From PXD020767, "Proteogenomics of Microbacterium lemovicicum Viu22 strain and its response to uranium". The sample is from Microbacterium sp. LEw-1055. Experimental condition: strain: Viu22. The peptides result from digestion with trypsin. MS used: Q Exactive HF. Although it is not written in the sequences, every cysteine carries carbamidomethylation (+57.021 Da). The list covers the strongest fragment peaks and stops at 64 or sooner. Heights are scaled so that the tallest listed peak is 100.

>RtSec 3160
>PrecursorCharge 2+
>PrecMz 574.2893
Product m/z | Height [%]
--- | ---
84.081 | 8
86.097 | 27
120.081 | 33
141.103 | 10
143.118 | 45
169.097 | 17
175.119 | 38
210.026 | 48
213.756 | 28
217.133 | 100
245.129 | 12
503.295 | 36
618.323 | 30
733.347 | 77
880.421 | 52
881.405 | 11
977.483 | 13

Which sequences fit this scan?
VAPFDDTQVR (0.99)

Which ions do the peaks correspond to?
217.133,int PF-CO
733.347,y6
880.421,y7
143.118,a2
175.119,y1
503.295,y4
120.081,F immonium
618.323,y5
169.097,int AP
977.483,y8
245.129,int PF
141.103,int AP-CO

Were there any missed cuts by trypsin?
None present.

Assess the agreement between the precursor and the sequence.
Error in ppm: -2.5 (calculated m/z 574.2907).

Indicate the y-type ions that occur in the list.
y1, y4, y5, y6, y7 and y8.

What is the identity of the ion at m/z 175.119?
Ion: y1. m/z: 175.119. Corresponds to the last residue (R), charge 1+.